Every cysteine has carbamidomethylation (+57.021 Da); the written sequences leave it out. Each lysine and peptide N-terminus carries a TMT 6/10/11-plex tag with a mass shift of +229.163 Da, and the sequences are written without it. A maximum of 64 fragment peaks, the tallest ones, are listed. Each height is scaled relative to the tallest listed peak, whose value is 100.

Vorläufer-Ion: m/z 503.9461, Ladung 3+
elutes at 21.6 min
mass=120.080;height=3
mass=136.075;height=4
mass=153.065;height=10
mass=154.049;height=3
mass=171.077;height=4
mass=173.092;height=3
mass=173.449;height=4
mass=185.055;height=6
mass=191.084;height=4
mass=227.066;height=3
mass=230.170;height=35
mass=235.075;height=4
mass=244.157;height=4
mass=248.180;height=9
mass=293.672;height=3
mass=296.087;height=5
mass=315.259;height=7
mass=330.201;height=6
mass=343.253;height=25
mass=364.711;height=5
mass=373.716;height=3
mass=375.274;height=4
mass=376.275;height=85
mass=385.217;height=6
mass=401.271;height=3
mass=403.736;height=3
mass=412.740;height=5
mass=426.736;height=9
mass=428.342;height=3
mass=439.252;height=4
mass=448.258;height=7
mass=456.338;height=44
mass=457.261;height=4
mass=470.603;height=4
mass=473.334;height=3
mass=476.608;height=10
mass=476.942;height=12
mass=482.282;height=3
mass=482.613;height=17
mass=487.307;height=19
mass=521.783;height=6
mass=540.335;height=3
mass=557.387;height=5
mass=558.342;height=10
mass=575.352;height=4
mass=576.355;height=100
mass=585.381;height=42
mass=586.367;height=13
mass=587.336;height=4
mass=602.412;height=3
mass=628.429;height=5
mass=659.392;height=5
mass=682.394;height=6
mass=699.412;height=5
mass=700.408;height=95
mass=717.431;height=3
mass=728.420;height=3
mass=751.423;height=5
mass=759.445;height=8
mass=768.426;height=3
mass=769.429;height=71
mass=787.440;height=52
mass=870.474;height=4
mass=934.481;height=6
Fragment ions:
376.28	y1
576.36	y3
343.25	b1
456.34	b2
585.38	b3
700.41	b4
787.44	b5
934.48	b6
487.31	y2-18
244.16	y2-18^2+
558.34	y3-18
659.39	y4-64
682.39	b4-18
769.43	b5-18
870.47	b6-64
315.26	a1
428.34	a2
557.39	a3
759.45	a5
482.61	p-64^3+
235.08	internal-SM(+15.99)
230.17	intact tag
Proposed sequence: LLEDSM(+15.99)AEK, probability 0.99
Molecular formula: C59[13C]8H114N12[15N]2O22S
Error: +0.2 ppm
Share of listed intensity explained: 76%
Neutral mass: 1508.816 Da
Order not shown by the fragments: A7-E8

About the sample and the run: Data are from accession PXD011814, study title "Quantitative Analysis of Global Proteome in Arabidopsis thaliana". Organism of origin: Arabidopsis thaliana. Quantitative proteomics of Arabidopsis thaliana seedlings comparing the gr1 mutant with wild type. Samples were TMT 6-plex labelled, pooled and fractionated by high pH reverse-phase HPLC, so each run is one fraction of the mixed sample. Conditions of this sample: material: seedling. Proteolytic enzyme: trypsin. The spectra come from Q Exactive, and fragmentation was by HCD.